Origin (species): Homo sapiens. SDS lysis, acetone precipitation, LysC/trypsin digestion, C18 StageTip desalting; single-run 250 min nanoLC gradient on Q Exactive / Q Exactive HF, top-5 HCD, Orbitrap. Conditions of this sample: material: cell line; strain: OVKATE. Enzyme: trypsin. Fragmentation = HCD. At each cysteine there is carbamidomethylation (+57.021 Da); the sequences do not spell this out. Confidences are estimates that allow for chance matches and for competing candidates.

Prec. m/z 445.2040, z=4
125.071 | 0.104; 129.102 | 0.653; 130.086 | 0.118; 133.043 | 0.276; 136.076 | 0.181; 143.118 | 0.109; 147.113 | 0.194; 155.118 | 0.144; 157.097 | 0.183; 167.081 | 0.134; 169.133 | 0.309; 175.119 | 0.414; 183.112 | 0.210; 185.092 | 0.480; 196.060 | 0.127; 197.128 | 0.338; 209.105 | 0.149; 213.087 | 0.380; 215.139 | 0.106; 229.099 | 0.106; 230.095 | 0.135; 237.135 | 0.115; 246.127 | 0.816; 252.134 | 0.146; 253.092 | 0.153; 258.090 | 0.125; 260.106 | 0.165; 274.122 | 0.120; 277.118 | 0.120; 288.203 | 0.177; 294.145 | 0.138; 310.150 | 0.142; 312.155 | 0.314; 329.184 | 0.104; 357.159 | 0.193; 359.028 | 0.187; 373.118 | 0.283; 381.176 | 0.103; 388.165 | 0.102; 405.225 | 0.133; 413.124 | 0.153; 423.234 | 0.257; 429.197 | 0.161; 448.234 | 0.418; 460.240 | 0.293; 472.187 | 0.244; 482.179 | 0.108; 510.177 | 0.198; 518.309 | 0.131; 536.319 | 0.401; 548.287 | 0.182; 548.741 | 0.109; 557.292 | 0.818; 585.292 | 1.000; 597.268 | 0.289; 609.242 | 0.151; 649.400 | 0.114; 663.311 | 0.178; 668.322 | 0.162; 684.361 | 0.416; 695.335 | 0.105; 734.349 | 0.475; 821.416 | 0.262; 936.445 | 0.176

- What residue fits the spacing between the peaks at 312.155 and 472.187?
  Observed difference: 160.032. Matching residue: cysteine (C) with carbamidomethylation. Residue mass: 160.031.

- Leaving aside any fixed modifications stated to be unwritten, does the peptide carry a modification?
  No reportable modification.

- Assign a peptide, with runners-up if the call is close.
  * DPVCLPCDHVHCLR | 99%

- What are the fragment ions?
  {"imm. C(cam)": 133.043, "y1": 175.119, "a2": 185.092, "b2": 213.087, "y2": 288.203, "b3-H2O": 294.145, "b3": 312.155, "internal PVC": 357.159, "internal PCD": 373.118, "internal CDH": 413.124, "y3": 448.234, "b4": 472.187, "internal PCDH": 510.177, "y8++": 548.741, "y4": 585.292, "internal PCDHV": 609.242, "y5": 684.361, "y6": 821.416, "y7": 936.445}

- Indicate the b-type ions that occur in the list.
  b2, b3 and b4.